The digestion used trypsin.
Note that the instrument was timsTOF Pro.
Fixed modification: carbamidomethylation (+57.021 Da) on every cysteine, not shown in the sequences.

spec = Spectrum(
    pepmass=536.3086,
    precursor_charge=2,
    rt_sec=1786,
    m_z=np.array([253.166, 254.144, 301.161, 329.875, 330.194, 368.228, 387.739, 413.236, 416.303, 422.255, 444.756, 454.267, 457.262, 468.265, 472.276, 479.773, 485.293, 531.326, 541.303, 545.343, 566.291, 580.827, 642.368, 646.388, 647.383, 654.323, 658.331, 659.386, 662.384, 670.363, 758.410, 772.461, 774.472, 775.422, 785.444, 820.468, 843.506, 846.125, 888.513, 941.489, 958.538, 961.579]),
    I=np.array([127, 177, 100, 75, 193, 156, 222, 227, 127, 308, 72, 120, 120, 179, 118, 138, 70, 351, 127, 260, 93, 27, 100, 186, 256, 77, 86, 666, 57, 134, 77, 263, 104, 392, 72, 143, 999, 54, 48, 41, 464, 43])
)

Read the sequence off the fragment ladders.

The precursor is at m/z 536.3086, its charge is 2+, and its neutral mass is 1070.603 Da.

Reading from the C-terminal end, the y series starts at water plus a proton (19.018):
y? 416.303: +397.285 = unidentified residues
y? 531.326: +115.023 = D
y? 659.386: +128.060 = Q
y? 772.461: +113.075 = L/I
y? 843.506: +71.045 = A
y? 958.538: +115.032 = D
Final y -> MH+: 113.07 = L/I

For the b series, read from the N-terminus and start from a proton (1.007):
b? 413.236: +412.229 = unidentified residues
b? 541.303: +128.067 = Q

What the steps support is LDALQD[gap 397.285]; they leave the rest open. Each L may be isoleucine.

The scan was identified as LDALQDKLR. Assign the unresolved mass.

- KLR: calculated 397.280, observed 397.285
Its calculated mass is 1070.608 Da, and the precursor gives 1070.603.

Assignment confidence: very strong, 99%
Peak labels:
| m/z | ion |
|---|---|
| 330.194 | y5(2+) |
| 413.236 | b4 |
| 416.303 | y3 |
| 422.255 | y7(2+) |
| 479.773 | y8(2+) |
| 531.326 | y4 |
| 541.303 | b5 |
| 642.368 | y5-NH3 |
| 659.386 | y5 |
| 772.461 | y6 |
| 843.506 | y7 |
| 941.489 | y8-NH3 |
| 958.538 | y8 |